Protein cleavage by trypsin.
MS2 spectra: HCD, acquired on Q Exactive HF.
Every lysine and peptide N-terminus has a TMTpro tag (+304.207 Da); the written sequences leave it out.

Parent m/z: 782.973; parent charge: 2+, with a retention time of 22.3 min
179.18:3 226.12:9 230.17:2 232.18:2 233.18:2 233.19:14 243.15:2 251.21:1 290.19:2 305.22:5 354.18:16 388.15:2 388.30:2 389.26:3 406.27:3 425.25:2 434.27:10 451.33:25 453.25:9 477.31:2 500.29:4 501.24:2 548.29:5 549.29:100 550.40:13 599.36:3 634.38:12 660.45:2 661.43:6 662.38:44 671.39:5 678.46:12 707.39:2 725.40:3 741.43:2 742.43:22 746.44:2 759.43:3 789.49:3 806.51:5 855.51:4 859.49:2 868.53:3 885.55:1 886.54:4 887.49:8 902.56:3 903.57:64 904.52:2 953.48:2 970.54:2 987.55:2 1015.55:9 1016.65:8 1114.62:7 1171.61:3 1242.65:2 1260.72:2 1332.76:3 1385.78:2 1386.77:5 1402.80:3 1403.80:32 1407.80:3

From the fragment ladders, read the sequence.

The precursor appears at m/z 782.973 with charge 2+; its neutral mass is 1563.931 Da.

Reading the y ions from the C-terminus, with water plus a proton (19.018) as the start:
y1 451.33: +432.31 = K(+304.21)
y2 550.40: +99.07 = V
y3 678.46: +128.06 = Q
y4 806.51: +128.05 = Q
y5 903.57: +97.06 = P
y6 1016.65: +113.08 = L/I
End of the y ladder to MH+: 548.29 = a gap that could be D + E, or M(+15.99) + P, after taking off the terminal +304.21

We read the b series from the N-terminus, starting from a proton (1.007):
b1 434.27: +433.26 = E with the terminal +304.21
b2 549.29: +115.02 = D
b3 662.38: +113.09 = L/I
b4 759.43: +97.05 = P
b5 887.49: +128.06 = Q
b6 1015.55: +128.06 = Q
b7 1114.62: +99.07 = V
How far from the last b ion to MH+ minus water? 432.31 = K(+304.21)

The match is the peptide EDIPQQVK. Its calculated mass is 1563.912 Da. Note that the steps do not separate L from I.

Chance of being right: 90%
Fragment assignments: b2 549.29, y5 903.57, b3 662.38, y1 451.33, PQQ internal 354.18, y2 550.40, a3 634.38, y3 678.46, b1 434.27, PQQV internal 453.25, b6 1015.55, PQ internal 226.12, b5 887.49, y6 1016.65, b7 1114.62, y3-NH3 661.43, y4 806.51, y5-NH3 886.54, b4 759.43, y4-NH3 789.49, a1 406.27, y3-H2O 660.45, a5 859.49, b4-H2O 741.43, a6 987.55